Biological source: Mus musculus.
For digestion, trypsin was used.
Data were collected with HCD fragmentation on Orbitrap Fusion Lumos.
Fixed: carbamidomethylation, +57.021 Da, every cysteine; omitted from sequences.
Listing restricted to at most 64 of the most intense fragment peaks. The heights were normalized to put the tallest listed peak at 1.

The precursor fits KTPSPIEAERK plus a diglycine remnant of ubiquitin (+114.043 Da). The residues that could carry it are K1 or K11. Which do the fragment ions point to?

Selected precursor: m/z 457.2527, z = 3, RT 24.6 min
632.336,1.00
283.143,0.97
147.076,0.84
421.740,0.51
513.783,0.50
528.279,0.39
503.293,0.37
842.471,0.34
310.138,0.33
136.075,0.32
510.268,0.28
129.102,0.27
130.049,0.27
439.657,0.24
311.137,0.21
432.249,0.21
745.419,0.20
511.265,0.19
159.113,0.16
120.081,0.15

What is seen for y7 2+ at 421.740, y9 2+ at 513.783 and y5 at 632.336 fits K1 and does not fit K11. Localized to K1: K[+114.0429]TPSPIEAERK.

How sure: 0.99
What each peak is: 632.34 [y5], 421.74 [y7 2+], 513.78 [y9 2+], 528.28 [b4], 503.29 [y4], 842.47 [y7], 510.27 [b4-H2O], 129.10 [y1-H2O], 745.42 [y6]